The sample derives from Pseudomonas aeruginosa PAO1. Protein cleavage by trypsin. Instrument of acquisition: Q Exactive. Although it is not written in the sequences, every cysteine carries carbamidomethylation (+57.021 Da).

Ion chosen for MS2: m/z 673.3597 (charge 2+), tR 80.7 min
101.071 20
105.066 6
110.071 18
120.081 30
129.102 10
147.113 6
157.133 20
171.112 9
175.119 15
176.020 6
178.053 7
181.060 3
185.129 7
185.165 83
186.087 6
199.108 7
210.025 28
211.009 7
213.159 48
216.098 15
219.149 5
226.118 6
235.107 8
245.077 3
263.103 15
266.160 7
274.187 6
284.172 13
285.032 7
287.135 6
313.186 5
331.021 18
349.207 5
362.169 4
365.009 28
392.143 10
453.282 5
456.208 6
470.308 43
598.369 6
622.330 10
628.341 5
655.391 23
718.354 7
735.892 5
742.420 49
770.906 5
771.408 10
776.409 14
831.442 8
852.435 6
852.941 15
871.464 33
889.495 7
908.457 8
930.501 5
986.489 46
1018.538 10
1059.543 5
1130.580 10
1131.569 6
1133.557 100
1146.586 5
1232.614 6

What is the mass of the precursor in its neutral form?
M = (m/z − 1.00728) × 2 = 1344.705 Da.

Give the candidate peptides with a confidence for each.
IVFDESGQPVVR, 99%

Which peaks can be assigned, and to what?
ion	m/z
Q immonium	101.07
F immonium	120.08
y1	175.12
a2	185.17
internal-GQ	186.09
b2	213.16
internal-QP	226.12
internal-FD-28	235.11
internal-DE	245.08
internal-FD	263.10
y2	274.19
internal-VFD	362.17
internal-FDE	392.14
y4-17	453.28
y4	470.31
y5	598.37
y6	655.39
y7	742.42
y8	871.46
y9	986.49
y10	1133.56
Likely co-fragmented peptide: TPQEIANELTTK (2+, m/z 672.85): y1 147.11, b2 199.11, y3 349.21, b4 456.21, y8 889.50, y9 1018.54